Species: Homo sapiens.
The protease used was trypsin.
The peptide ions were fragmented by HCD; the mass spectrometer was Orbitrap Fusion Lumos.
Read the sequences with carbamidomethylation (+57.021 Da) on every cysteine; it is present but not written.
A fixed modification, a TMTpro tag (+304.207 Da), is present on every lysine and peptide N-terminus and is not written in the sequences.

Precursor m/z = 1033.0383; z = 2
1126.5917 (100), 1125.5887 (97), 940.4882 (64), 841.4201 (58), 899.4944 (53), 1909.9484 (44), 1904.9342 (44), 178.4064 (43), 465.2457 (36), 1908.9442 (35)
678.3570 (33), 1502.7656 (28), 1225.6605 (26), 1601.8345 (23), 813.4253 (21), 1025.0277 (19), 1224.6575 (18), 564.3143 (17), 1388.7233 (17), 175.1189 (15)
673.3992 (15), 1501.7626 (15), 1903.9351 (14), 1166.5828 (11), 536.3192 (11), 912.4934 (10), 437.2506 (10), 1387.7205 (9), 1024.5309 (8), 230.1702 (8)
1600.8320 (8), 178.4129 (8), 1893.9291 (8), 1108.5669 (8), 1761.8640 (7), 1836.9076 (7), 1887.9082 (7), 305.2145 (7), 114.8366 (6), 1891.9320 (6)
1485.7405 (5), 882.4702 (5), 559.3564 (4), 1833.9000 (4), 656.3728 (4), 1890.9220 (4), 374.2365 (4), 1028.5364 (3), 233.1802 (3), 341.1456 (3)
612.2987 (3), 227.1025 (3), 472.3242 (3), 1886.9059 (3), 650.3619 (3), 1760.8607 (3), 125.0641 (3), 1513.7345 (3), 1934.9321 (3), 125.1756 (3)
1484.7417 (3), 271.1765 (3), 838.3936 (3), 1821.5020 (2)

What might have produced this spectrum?
- CVNYVPEPENSALLR (very strong)

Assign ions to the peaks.
175.1189 → y1
227.1025 → internal-PE
271.1765 → y2-NH3
305.2145 → cleaved tag
341.1456 → internal-PEN
437.2506 → a1
465.2457 → b1
472.3242 → y4
536.3192 → a2
559.3564 → y5
564.3143 → b2
612.2987 → internal-PENSAL
650.3619 → a3
656.3728 → y6-NH3
673.3992 → y6
678.3570 → b3
813.4253 → a4
841.4201 → b4
882.4702 → y8-NH3
899.4944 → y8
912.4934 → a5
940.4882 → b5
1024.5309 → prec-NH3²⁺
1025.0277 → prec-NH3²⁺ iso1
1028.5364 → y9
1108.5669 → y10-NH3
1125.5887 → y10
1126.5917 → y10 iso1
1166.5828 → b7
1224.6575 → y11
1225.6605 → y11 iso1
1387.7205 → y12
1484.7417 → y13-NH3
1501.7626 → y13
1600.8320 → y14
1760.8607 → b13-NH3

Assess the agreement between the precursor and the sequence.
That is an error of -0.7 ppm, since the calculated m/z is 1033.0390.

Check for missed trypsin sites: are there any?
No missed cleavages.

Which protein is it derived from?
26S proteasome non-ATPase regulatory subunit 2 (PSMD2, Q13200), residues 236 to 250.

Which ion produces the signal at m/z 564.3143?
m/z 564.3143 represents b2, namely the first 2 residues (CV), charge 1+.